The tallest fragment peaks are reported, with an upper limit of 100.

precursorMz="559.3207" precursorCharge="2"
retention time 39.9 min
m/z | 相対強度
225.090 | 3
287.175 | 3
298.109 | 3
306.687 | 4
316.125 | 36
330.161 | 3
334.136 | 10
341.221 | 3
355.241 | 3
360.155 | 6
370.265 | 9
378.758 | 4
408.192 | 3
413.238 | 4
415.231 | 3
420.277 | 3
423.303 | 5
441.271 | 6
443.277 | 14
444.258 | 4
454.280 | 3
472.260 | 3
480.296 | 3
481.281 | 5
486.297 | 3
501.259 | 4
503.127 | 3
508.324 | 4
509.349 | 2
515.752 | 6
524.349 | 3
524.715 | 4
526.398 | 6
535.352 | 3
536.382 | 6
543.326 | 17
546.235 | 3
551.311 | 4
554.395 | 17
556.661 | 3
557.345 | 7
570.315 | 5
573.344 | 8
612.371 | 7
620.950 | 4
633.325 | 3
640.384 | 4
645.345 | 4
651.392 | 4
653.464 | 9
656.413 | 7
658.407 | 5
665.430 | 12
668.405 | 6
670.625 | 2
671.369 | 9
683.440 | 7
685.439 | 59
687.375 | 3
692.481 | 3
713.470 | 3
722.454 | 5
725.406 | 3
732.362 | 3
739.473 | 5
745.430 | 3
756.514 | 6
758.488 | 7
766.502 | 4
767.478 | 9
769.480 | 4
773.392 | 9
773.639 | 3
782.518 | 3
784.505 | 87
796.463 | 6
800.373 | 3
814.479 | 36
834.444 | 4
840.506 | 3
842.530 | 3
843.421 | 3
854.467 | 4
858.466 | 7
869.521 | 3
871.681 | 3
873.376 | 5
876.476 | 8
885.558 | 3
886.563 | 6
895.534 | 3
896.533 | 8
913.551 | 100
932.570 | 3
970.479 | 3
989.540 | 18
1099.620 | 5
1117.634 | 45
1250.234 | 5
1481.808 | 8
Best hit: KLKALMVEW - 90%
Modified residues: none; Precursor mass error: -8.7 ppm; Backbone bonds with an ion: 5 of 8; Measured neutral mass: 1116.627 Da; Order taken from the database: L2-L5
Peaks accounted for: 334.136 [y2]; 989.540 [y8]; 554.395 [b5]; 685.439 [b6]; 784.505 [b7]; 913.551 [b8]; 316.125 [y2-H2O]; 546.235 [y4-H2O]; 423.303 [b4-H2O]; 536.382 [b5-H2O]; 668.405 [b6-NH3]; 766.502 [b7-H2O]; 767.478 [b7-NH3]; 895.534 [b8-H2O]; 896.533 [b8-NH3]; 526.398 [a5]; 756.514 [a7]; 885.558 [a8]; 1117.634 [parent]; 360.155 [internal MVE]; 415.231 [internal ALMV]; 444.258 [internal KALM]

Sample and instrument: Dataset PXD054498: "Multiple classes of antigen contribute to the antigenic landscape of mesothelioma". Material from Homo sapiens was analysed. Sample conditions: material: pleural effusion cells; clinical group: epithelioid malignant pleural mesothelioma; extract: HLA class I peptides (W6/32 immunoprecipitation). Proteolytic digestion was not part of the sample preparation. The data come from Bruker Daltonics timsTOF series.